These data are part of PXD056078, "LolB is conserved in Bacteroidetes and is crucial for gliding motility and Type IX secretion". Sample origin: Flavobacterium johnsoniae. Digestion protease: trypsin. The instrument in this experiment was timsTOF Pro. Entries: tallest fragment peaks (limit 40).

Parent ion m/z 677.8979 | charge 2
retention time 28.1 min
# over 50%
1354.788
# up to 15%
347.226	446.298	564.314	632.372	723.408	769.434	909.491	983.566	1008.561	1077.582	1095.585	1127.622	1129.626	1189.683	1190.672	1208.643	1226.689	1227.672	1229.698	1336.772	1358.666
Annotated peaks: 347.226 y3 +SIK, 446.298 y4 +V, 632.372 y5 +W, 769.434 y6 +H, 983.566 y8 +TL, 1127.622 y10 +SG, 564.314 y10²⁺, 1226.689 y11 +V, 723.408 b7, 909.491 b8 +W, 1008.561 b9 +V, 1095.585 b10 +S, 1077.582 b10-H2O, 1190.672 b11-H2O, 1354.788 precursor
Hits:
  KVSGTLHWVSIK (prob. 99%)
Error: +3.2 ppm | Intensity explained: 86% | Cleavages seen: 8 of 11 | From protein: Glutamine--tRNA ligase (SAMN05444388_101932, A0A1M5HN36) | Order taken from the database: S3-G4, T5-L6, I11-K12